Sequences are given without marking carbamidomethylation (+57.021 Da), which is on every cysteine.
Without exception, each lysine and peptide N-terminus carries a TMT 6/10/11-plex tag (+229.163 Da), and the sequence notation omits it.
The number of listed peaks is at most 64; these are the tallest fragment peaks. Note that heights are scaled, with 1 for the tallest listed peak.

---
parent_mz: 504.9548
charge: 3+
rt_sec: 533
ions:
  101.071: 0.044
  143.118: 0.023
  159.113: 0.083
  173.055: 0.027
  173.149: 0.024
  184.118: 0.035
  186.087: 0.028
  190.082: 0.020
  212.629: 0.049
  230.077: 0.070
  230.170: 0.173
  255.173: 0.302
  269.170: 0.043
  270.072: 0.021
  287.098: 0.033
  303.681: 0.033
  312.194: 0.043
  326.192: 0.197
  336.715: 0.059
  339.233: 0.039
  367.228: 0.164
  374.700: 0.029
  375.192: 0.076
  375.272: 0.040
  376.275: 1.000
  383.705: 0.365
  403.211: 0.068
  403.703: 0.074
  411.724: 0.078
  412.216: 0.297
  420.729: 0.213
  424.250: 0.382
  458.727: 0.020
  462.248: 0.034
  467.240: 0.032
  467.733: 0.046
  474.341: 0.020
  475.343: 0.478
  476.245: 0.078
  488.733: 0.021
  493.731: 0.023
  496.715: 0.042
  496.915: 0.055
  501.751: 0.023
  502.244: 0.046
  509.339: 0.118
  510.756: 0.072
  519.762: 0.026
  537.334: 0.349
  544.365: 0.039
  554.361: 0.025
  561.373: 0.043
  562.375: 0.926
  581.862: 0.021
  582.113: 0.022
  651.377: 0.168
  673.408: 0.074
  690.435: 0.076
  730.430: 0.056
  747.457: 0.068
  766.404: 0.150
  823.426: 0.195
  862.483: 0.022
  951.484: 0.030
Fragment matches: y1+ +K 376.275, y2+ +V 475.343, y3+ +S 562.375, y4+ +Q 690.435, y5+ +G 747.457, y6+ +D 862.483, b1+ +H 367.228, b1++ 184.118, b2+ +G 424.250, b2++ 212.629, b3+ +I 537.334, b3++ 269.170, b4+ +N 651.377, b4++ 326.192, b5+ +D 766.404, b5++ 383.705, b6+ +G 823.426, b6++ 412.216, b7+ +Q 951.484, b7++ 476.245, b8++ +S 519.762, y3-H2O+ 544.365, y4-NH3+ 673.408, y4-H2O++ 336.715, y5-NH3+ 730.430, b5-H2O++ 374.700, b5-NH3++ 375.192, b6-H2O++ 403.211, b6-NH3++ 403.703, b7-H2O++ 467.240, b7-NH3++ 467.733, b8-H2O++ 510.756, a1+ 339.233, a3+ 509.339, DG internal 173.055, GQ internal 186.087, ND internal 230.077, NDG internal 287.098, Q immonium 101.071, tag ion 230.170
Candidates, best first:
* HGINDGQSVK | 99%
Formula: C59[13C]8H111N17[15N]2O20; Error: -2.4 ppm; Bond coverage: 9 of 9; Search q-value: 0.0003; Protein match: Dihydrolipoamide acetyltransferase component of pyruvate dehydrogenase complex (CTHT_0009610, G0S0D3); Residues: 316-325; Species: Chaetomium thermophilum; Measured neutral mass: 1511.843 Da; Order not shown by the fragments: none

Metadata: Sample source (organism): Thermochaetoides thermophila. Recorded for this sample: strain: CGMCC 3.17990; material: mycelium; medium: CCM medium; time: 3 days growth; temperature: 30, 50 and 55 °C mixed in one TMT set; fraction: 17. Enzymatic digestion was performed using trypsin. Note that the data were acquired on Q Exactive Plus with HCD fragmentation.